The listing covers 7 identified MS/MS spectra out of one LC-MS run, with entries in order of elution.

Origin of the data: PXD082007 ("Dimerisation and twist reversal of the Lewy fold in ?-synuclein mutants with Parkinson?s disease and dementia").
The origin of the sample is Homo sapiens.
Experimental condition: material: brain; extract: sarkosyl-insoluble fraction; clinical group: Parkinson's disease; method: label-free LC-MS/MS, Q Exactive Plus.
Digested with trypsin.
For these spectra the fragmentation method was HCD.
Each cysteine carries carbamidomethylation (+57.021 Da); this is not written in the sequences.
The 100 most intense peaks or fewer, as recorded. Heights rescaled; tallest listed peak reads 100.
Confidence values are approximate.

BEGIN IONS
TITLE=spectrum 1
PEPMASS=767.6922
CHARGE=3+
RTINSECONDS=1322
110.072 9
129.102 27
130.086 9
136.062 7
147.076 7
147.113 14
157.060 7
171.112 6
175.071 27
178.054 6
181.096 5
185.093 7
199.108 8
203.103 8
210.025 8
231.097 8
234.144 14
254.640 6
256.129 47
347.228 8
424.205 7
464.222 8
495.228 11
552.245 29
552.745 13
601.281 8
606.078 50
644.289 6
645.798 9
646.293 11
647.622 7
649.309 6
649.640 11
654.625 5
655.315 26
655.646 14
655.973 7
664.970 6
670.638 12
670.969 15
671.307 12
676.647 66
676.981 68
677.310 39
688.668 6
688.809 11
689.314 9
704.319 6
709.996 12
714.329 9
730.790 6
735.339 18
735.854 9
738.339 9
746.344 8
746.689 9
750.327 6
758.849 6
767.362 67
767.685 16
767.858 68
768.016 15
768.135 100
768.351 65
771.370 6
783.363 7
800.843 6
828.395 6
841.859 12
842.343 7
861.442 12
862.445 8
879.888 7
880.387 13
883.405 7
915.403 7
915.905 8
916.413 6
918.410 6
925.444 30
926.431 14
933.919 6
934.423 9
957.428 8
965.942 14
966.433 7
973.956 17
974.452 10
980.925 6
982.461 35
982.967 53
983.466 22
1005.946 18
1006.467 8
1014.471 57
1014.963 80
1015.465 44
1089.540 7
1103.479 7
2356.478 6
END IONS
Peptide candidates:
1. SSVPTAGHHHHNNPGGGYM[Oxidation]LSK: almost certain
Interpreted peaks: y19 3+ 13C = 676.981, y19 3+ = 676.647, y19 2+ = 1014.471, y19-CH4SO 2+ 13C = 982.967, b3-H2O = 256.129, y19 3+ 13C2 = 677.310, y19-CH4SO 2+ = 982.461, y9 = 925.444, y1-H2O = 129.102, b2 = 175.071, y19-CH4SO 2+ 13C2 = 983.466, y19-NH3 2+ = 1005.946, p 3+ = 767.685, p 3+ 13C = 768.016, y18 2+ = 965.942, y1 = 147.113, y2 = 234.144, y16 2+ 13C = 880.387, y9-CH4SO = 861.442, b13 2+ = 688.809, y1-NH3 = 130.086, immonium H = 110.072, y13 2+ = 714.329, y12 2+ = 645.798, b13 2+ 13C = 689.314, y3 = 347.228, int. PTAGHH = 601.281, y17 2+ 13C = 915.905, y9-CH4SO 13C = 862.445, int. PTAGH = 464.222, y18-NH3 2+ = 957.428, y16 2+ = 879.888, a2 = 147.076, y17 2+ = 915.403, b2-H2O = 157.060, y7 = 771.370, y8 = 828.395, y17 2+ 13C2 = 916.413

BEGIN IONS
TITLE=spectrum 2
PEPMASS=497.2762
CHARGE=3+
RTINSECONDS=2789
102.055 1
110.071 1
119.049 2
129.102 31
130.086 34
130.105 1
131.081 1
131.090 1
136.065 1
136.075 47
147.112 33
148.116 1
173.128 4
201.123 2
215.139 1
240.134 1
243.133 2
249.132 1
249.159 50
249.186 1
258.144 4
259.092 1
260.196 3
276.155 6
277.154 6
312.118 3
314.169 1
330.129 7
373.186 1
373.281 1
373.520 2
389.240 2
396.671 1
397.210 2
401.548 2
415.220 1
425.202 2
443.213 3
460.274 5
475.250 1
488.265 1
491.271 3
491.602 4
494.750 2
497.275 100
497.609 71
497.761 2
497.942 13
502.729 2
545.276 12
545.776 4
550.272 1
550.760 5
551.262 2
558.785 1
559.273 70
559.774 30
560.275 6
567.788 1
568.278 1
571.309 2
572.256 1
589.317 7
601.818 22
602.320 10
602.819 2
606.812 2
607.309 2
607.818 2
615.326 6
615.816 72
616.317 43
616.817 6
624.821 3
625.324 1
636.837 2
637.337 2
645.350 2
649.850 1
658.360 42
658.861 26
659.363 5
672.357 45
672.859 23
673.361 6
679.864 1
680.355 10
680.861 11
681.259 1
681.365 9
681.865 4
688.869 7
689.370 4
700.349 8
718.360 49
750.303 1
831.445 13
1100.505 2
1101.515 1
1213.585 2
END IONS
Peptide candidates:
1. ISMRQSREELIK: almost certain
Interpreted peaks: p 3+ = 497.275, b10 2+ = 615.816, p 3+ 13C = 497.609, b9 2+ = 559.273, b11 2+ = 672.357, b10 2+ 13C = 616.317, y1-NH3 = 130.086, y1 = 147.112, y1-H2O = 129.102, b9 2+ 13C = 559.774, b11 2+ 13C = 672.859, p 3+ 13C2 = 497.942, y11-NH3 2+ 13C = 680.861, y11-NH3 2+ = 680.355, y11-NH3 2+ 13C2 = 681.365, y11 2+ = 688.869, b10 2+ 13C2 = 616.817, b9 2+ 13C2 = 560.275, b11 2+ 13C2 = 673.361, b9-NH3 2+ = 550.760, a2 = 173.128, y11 2+ 13C = 689.370, y11-NH3 2+ 13C3 = 681.865, p-NH3 3+ = 491.602, y2 = 260.196, p-H2O 3+ = 491.271, b8 2+ = 494.750, b10-H2O 2+ 13C = 607.309, b2 = 201.123, b9-NH3 = 1100.505, b9-NH3 2+ 13C = 551.262, int. EL = 243.133, y10 2+ = 645.350, y10-NH3 2+ 13C = 637.337, b10-H2O 2+ = 606.812, y10-NH3 2+ = 636.837, y1-NH3 13C = 131.090, int. EE = 259.092, y1 13C = 148.116, b9-NH3 13C = 1101.515, int. EL-CO = 215.139, b9-H2O 2+ = 550.272, b4 = 488.265, y3 = 373.281, immonium E = 102.055, y11-H2O 2+ = 679.864, y1-H2O 13C = 130.105
Apparently also in the isolation window: YIEEAIEK [z=2] - y2 = 276.155, b2 = 277.154, y3 = 389.240, y4 = 460.274, y5 = 589.317, y6 = 718.360, y7 = 831.445

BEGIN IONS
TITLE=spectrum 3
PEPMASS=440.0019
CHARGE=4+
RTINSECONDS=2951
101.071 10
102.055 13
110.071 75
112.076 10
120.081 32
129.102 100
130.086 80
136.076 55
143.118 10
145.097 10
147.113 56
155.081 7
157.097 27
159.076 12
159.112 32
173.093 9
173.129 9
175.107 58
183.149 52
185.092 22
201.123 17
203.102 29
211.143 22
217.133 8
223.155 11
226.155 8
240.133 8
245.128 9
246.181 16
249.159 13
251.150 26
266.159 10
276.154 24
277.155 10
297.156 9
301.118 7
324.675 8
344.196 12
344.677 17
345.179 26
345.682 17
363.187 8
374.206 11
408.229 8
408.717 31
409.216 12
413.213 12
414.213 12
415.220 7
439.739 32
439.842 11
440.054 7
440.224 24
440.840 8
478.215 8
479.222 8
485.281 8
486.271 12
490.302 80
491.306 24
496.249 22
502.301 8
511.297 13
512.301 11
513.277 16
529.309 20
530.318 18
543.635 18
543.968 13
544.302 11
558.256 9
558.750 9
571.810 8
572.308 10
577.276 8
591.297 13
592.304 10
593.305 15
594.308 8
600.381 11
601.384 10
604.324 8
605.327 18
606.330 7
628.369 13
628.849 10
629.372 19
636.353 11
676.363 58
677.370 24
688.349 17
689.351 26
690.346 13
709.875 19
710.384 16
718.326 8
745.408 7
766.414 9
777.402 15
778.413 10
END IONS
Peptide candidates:
1. KPLYLHLHQTLHKE: almost certain
Interpreted peaks: immonium H = 110.071, immonium Y = 136.076, y2 = 276.154, y11 2+ = 709.875, y13 3+ = 543.635, y13 3+ 13C = 543.968, immonium E = 102.055, y3 = 413.213, y13 3+ 13C2 = 544.302, y9 2+ 13C = 572.308, y2 13C = 277.155, immonium Q = 101.071, y12 2+ = 766.414, y9 2+ = 571.810, b4-NH3 = 485.281, b2 = 226.155, b4 = 502.301

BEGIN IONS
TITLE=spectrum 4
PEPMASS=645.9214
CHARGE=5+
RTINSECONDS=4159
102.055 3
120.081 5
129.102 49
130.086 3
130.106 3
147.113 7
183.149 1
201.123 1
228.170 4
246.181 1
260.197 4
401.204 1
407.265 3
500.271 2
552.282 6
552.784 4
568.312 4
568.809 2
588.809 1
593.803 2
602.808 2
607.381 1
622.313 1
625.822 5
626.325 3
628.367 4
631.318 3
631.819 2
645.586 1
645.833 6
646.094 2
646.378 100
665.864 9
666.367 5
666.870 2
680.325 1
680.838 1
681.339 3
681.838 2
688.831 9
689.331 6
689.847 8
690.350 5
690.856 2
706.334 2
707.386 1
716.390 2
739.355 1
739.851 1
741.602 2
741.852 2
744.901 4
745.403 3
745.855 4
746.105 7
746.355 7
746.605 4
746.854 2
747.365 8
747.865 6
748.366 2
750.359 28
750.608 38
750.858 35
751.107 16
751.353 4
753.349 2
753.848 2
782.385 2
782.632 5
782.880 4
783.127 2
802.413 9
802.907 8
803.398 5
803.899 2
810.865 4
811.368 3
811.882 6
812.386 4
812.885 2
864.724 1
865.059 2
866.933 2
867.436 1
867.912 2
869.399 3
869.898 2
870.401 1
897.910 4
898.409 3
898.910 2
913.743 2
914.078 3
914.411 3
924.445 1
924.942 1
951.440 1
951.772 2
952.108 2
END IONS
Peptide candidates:
1. VKPPRPRAPESDTGDEDQDQERDTVFLK: almost certain
Interpreted peaks: y1-H2O = 129.102, b15 2+ = 802.413, b12 2+ = 665.864, y11 2+ = 689.847, y12 2+ = 747.365, y1 = 147.113, y13 2+ = 811.882, y12 2+ 13C = 747.865, b12 2+ 13C = 666.367, y10 2+ = 625.822, y11 2+ 13C = 690.350, immonium F = 120.081, y13 2+ 13C = 812.386, b14 2+ = 744.901, b2 = 228.170, y9 2+ = 568.312, y15 2+ = 897.910, y2 = 260.197, y1-NH3 = 130.086, y11-NH3 2+ = 681.339, y10 2+ 13C = 626.325, y14 2+ = 869.399, y15 2+ 13C = 898.409, b14 2+ 13C = 745.403, immonium E = 102.055, y3 = 407.265, y1-H2O 13C = 130.106, y12 2+ 13C2 = 748.366, y14 2+ 13C = 869.898, y9 2+ 13C = 568.809, b12 2+ 13C2 = 666.870, y11-NH3 2+ 13C = 681.838, y15 2+ 13C2 = 898.910, y11 2+ 13C2 = 690.856, b16 2+ = 866.933, y13 2+ 13C2 = 812.885, b13 2+ = 716.390, b16 2+ 13C = 867.436, b13-H2O 2+ = 707.386, b17 2+ = 924.445, y5 = 607.381, b17 2+ 13C = 924.942, y14 2+ 13C2 = 870.401

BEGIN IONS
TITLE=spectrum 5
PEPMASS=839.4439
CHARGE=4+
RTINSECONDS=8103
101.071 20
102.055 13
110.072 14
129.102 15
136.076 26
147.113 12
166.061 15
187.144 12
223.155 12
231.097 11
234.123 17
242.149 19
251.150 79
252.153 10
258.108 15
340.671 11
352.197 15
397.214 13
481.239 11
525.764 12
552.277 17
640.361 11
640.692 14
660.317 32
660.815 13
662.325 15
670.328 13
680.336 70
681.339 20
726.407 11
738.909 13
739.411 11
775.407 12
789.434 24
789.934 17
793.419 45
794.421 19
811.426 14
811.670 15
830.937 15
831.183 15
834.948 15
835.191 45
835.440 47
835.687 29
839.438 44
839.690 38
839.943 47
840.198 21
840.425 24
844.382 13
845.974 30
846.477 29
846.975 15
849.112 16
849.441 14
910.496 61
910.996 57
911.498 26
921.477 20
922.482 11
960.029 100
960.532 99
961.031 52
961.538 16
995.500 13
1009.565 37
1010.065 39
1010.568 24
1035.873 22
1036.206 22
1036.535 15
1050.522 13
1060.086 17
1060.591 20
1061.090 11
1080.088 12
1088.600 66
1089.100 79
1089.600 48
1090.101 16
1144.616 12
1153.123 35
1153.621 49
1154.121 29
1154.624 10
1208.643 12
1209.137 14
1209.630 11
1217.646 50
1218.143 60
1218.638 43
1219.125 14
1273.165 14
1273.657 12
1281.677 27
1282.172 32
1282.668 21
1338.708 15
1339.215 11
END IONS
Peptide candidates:
1. LHTEAQIQEEGTVVELTGRQSSEITRTITK: almost certain
Interpreted peaks: y17 2+ = 960.029, y17 2+ 13C = 960.532, b2 = 251.150, y20 2+ 13C = 1089.100, b6 = 680.336, y20 2+ = 1088.600, y16 2+ = 910.496, y22 2+ 13C = 1218.143, y16 2+ 13C = 910.996, y17 2+ 13C2 = 961.031, y22 2+ = 1217.646, y21 2+ 13C = 1153.621, y20 2+ 13C2 = 1089.600, p 4+ 13C2 = 839.943, p-NH3 4+ 13C = 835.440, b7 = 793.419, p-NH3 4+ = 835.191, p 4+ = 839.438, y22 2+ 13C2 = 1218.638, y18 2+ 13C = 1010.065, p 4+ 13C = 839.690, y18 2+ = 1009.565, y21 2+ = 1153.123, y23 2+ 13C = 1282.172, b12-H2O 2+ = 660.317, y15 2+ = 845.974, y15 2+ 13C = 846.477, p-NH3 4+ 13C2 = 835.687, y21 2+ 13C2 = 1154.121, y23 2+ = 1281.677, y16 2+ 13C2 = 911.498, y14 2+ = 789.434, y18 2+ 13C2 = 1010.568, y23 2+ 13C2 = 1282.668, p 4+ 13C3 = 840.198, y19 2+ 13C = 1060.591, b8 = 921.477, immonium Q = 101.071, b6 13C = 681.339, int. QI = 242.149, b7 13C = 794.421, y14 2+ 13C = 789.934, b5 = 552.277, y19 2+ = 1060.086, y20 2+ 13C3 = 1090.101, y17 2+ 13C3 = 961.538, b3 = 352.197, y15 2+ 13C2 = 846.975, int. QE = 258.108, b6-H2O = 662.325, y1-H2O = 129.102, y23-NH3 2+ = 1273.165, immonium H = 110.072, y17 3+ 13C = 640.692, y22-H2O 2+ 13C = 1209.137, b7 2+ = 397.214, b9 = 1050.522, y13 2+ = 738.909, immonium E = 102.055, b12-H2O 2+ 13C = 660.815, b9 2+ = 525.764, y23-NH3 2+ 13C = 1273.657, y1 = 147.113, y21-NH3 2+ = 1144.616, y22-H2O 2+ = 1208.643, b7-H2O = 775.407, a2 = 223.155, y20-NH3 2+ = 1080.088, y17 3+ = 640.361, b8 13C = 922.482, y13 2+ 13C = 739.411, b4 = 481.239, int. TE = 231.097, y22-H2O 2+ 13C2 = 1209.630, y19 2+ 13C2 = 1061.090, b6 2+ = 340.671, b2 13C = 252.153, y21 2+ 13C3 = 1154.624

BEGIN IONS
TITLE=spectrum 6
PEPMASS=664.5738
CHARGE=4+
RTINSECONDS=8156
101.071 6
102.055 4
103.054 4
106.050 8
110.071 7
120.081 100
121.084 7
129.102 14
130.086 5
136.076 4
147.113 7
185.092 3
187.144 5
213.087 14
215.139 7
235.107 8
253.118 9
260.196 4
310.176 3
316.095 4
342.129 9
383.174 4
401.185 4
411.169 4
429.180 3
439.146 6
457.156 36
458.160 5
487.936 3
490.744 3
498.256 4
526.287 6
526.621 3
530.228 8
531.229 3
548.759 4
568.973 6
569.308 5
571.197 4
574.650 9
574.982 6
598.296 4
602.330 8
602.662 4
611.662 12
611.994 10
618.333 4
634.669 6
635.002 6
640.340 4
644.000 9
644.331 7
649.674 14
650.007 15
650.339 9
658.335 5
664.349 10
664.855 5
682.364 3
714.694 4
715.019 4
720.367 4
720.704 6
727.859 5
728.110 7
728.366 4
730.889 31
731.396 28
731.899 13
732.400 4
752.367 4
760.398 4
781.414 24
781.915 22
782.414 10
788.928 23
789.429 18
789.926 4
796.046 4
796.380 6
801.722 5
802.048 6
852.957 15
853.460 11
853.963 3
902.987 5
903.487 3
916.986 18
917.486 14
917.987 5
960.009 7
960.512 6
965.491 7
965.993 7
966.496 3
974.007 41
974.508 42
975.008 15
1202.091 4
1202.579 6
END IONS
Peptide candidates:
1. RGHFPFTHVRLLDQQNPDEDFS: almost certain
Interpreted peaks: immonium F = 120.081, b16 2+ 13C = 974.508, b16 2+ = 974.007, int. PDED = 457.156, b13 2+ = 788.928, b15 2+ = 916.986, b13 2+ 13C = 789.429, b16 3+ 13C = 650.007, b14 2+ = 852.957, b16 2+ 13C2 = 975.008, b16 3+ = 649.674, b15 2+ 13C = 917.486, int. PD = 213.087, b15 3+ = 611.662, b14 2+ 13C = 853.460, b15 3+ 13C = 611.994, y2 = 253.118, int. PDE = 342.129, b16 3+ 13C2 = 650.339, y2-H2O = 235.107, y1 = 106.050, b16-NH3 2+ = 965.491, b16-NH3 2+ 13C = 965.993, immonium F 13C = 121.084, immonium H = 110.071, b13 3+ = 526.287, b18 3+ 13C = 720.704, b14 3+ = 568.973, immonium Q = 101.071, b14 3+ 13C = 569.308, int. PDED 13C = 458.160, b20 3+ = 801.722, b15 2+ 13C2 = 917.987, b18 3+ = 720.367, b13 2+ 13C2 = 789.926, b10 2+ = 618.333, b20 2+ = 1202.091, immonium E = 102.055, b4 = 498.256, b13 3+ 13C = 526.621, int. PD-CO = 185.092, b8 2+ = 490.744, b14 2+ 13C2 = 853.963, b16-NH3 2+ 13C2 = 966.496

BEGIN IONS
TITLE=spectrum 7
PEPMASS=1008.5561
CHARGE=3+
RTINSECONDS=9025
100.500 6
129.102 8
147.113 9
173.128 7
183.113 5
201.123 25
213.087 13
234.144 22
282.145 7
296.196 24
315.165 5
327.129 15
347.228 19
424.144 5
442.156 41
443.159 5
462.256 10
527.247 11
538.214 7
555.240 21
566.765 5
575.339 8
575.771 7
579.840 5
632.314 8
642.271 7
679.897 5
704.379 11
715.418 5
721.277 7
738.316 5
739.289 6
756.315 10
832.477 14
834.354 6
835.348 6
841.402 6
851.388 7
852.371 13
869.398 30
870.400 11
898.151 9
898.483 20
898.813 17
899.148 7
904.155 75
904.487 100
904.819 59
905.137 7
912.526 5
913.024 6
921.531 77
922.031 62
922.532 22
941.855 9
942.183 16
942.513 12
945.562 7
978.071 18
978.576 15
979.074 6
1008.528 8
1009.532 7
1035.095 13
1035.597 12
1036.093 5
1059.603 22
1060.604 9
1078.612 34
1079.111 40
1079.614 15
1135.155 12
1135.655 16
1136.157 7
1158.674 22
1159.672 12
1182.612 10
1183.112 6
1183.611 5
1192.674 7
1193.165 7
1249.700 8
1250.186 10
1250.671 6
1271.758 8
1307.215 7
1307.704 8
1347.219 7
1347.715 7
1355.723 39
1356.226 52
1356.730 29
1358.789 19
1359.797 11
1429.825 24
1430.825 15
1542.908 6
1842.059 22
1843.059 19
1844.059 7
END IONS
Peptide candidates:
1. LSIPDNDLSNLPTTIASLVNLKELDISK: almost certain
Interpreted peaks: y25 3+ 13C = 904.487, y17 2+ = 921.531, y25 3+ = 904.155, y17 2+ 13C = 922.031, y25 3+ 13C2 = 904.819, y25 2+ 13C = 1356.226, int. PDND = 442.156, y20 2+ 13C = 1079.111, y25 2+ = 1355.723, y20 2+ = 1078.612, y25 2+ 13C2 = 1356.730, b2 = 201.123, y13 = 1429.825, b3-H2O = 296.196, y10 = 1158.674, y9 = 1059.603, y17 2+ 13C2 = 922.532, y17 = 1842.059, y2 = 234.144, int. PDNDL = 555.240, y12 = 1358.789, y3 = 347.228, y17 13C = 1843.059, y18 2+ = 978.071, y26 3+ 13C = 942.183, y21 2+ 13C = 1135.655, y18 2+ 13C = 978.576, y20 2+ 13C2 = 1079.614, y13 13C = 1430.825, int. PDN = 327.129, y7 = 832.477, y19 2+ = 1035.095, int. PD = 213.087, y26 3+ 13C2 = 942.513, y19 2+ 13C = 1035.597, y21 2+ = 1135.155, y10 13C = 1159.672, y12 13C = 1359.797, y6 = 704.379, y4 = 462.256, y9 13C = 1060.604, y1 = 147.113, y26 3+ = 941.855, y11 = 1271.758, y23 2+ = 1249.700, y5 = 575.339, y1-H2O = 129.102, a2 = 173.128, y25-NH3 2+ = 1347.219, int. PDNDLS = 642.271, y25-NH3 2+ 13C = 1347.715, y8 = 945.562, y22 2+ 13C = 1193.165, y22 2+ = 1192.674, y17 13C2 = 1844.059, y21 2+ 13C2 = 1136.157, y14 = 1542.908, y17-H2O 2+ 13C = 913.024, y18 2+ 13C2 = 979.074, int. LSN = 315.165, y19 2+ 13C2 = 1036.093, y17-H2O 2+ = 912.526, y10 2+ = 579.840, int. PDND 13C = 443.159, b2-H2O = 183.113, y13 2+ = 715.418, y12 2+ = 679.897